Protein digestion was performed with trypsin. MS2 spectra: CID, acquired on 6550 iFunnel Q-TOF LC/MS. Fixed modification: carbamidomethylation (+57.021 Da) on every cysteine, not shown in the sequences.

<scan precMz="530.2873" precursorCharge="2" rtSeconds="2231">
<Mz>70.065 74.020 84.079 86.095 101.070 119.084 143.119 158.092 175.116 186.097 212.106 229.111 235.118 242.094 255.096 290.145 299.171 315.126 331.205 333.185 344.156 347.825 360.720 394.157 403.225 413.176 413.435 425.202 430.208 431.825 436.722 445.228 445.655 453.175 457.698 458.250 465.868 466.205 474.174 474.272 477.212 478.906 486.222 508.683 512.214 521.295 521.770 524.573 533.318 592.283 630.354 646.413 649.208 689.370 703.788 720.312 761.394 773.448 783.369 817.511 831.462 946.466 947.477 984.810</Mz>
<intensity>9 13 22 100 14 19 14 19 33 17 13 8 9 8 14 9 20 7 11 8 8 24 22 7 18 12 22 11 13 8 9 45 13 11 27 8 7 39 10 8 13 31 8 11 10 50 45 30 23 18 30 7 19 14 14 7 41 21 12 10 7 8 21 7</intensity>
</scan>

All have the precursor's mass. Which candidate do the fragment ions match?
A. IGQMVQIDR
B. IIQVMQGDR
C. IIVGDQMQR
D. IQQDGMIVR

A, sequence IGQMVQIDR.

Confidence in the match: 99%
Annotated peaks: imm L/I at 86.10, imm Q at 101.07, a2 at 143.12, y1-NH3 at 158.09, y1 at 175.12, y2 at 290.15, b3 at 299.17, y3 at 403.23, b4-NH3 at 413.18, b4 at 430.21, y7-NH3^2 at 436.72, y7^2 at 445.23, p-NH3^2 at 521.77, y5 at 630.35, y6 at 761.39, y8 at 946.47